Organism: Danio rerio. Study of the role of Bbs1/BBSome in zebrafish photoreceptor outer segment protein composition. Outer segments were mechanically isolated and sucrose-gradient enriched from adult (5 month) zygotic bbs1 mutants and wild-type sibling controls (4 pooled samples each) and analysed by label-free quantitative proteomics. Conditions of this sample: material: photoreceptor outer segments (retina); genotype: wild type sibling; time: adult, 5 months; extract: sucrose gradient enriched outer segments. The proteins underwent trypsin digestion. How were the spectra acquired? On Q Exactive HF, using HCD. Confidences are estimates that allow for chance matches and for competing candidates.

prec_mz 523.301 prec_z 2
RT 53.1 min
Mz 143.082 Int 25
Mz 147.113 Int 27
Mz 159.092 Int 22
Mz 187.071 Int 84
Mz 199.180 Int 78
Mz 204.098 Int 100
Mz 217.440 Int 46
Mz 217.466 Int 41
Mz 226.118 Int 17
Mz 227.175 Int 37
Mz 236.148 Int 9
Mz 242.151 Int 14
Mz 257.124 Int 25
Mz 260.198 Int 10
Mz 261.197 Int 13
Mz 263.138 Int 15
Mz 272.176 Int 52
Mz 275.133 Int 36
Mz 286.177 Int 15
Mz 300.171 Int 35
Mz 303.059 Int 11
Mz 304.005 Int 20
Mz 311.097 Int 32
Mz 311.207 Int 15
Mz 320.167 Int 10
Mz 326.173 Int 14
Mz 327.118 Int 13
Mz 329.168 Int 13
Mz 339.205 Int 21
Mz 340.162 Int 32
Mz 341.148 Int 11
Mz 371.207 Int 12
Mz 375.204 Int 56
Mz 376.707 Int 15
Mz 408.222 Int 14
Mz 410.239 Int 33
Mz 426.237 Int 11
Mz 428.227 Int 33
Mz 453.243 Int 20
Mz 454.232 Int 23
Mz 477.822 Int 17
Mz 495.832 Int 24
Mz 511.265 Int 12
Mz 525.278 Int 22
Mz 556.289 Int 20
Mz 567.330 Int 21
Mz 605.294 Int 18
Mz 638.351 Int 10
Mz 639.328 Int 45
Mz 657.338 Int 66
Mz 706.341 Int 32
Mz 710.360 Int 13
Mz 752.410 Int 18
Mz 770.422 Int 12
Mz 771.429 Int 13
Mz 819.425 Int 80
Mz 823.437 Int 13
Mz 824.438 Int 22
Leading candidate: IILTTEPMK - almost certain, 98%
Chemical formula: C47H84N10O14S | Theoretical neutral mass: 1044.5889 Da | Share of listed intensity explained: 21% | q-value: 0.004 | Protein: Synaptic vesicle membrane protein VAT-1 homolog (vat1, Q8JFV8) | Location: 405-413 | Taxon: Danio rerio | Neutral mass: 1044.587 Da
Ions assigned:
Mz 143.082 Int 25 = unknown
Mz 147.113 Int 27 = y1
Mz 159.092 Int 22 = unknown
Mz 187.071 Int 84 = unknown
Mz 199.180 Int 78 = a2
Mz 204.098 Int 100 = unknown
Mz 217.440 Int 46 = unknown
Mz 217.466 Int 41 = unknown
Mz 226.118 Int 17 = unknown
Mz 227.175 Int 37 = b2
Mz 236.148 Int 9 = unknown
Mz 242.151 Int 14 = unknown
Mz 257.124 Int 25 = unknown
Mz 260.198 Int 10 = unknown
Mz 261.197 Int 13 = unknown
Mz 263.138 Int 15 = unknown
Mz 272.176 Int 52 = unknown
Mz 275.133 Int 36 = unknown
Mz 286.177 Int 15 = unknown
Mz 300.171 Int 35 = unknown
Mz 303.059 Int 11 = unknown
Mz 304.005 Int 20 = unknown
Mz 311.097 Int 32 = unknown
Mz 311.207 Int 15 = unknown
Mz 320.167 Int 10 = unknown
Mz 326.173 Int 14 = unknown
Mz 327.118 Int 13 = unknown
Mz 329.168 Int 13 = unknown
Mz 339.205 Int 21 = unknown
Mz 340.162 Int 32 = unknown
Mz 341.148 Int 11 = unknown
Mz 371.207 Int 12 = unknown
Mz 375.204 Int 56 = y3
Mz 376.707 Int 15 = unknown
Mz 408.222 Int 14 = unknown
Mz 410.239 Int 33 = unknown
Mz 426.237 Int 11 = unknown
Mz 428.227 Int 33 = unknown
Mz 453.243 Int 20 = unknown
Mz 454.232 Int 23 = unknown
Mz 477.822 Int 17 = unknown
Mz 495.832 Int 24 = unknown
Mz 511.265 Int 12 = unknown
Mz 525.278 Int 22 = unknown
Mz 556.289 Int 20 = unknown
Mz 567.330 Int 21 = unknown
Mz 605.294 Int 18 = y5
Mz 638.351 Int 10 = unknown
Mz 639.328 Int 45 = unknown
Mz 657.338 Int 66 = unknown
Mz 706.341 Int 32 = y6
Mz 710.360 Int 13 = unknown
Mz 752.410 Int 18 = unknown
Mz 770.422 Int 12 = unknown
Mz 771.429 Int 13 = unknown
Mz 819.425 Int 80 = y7
Mz 823.437 Int 13 = unknown
Mz 824.438 Int 22 = unknown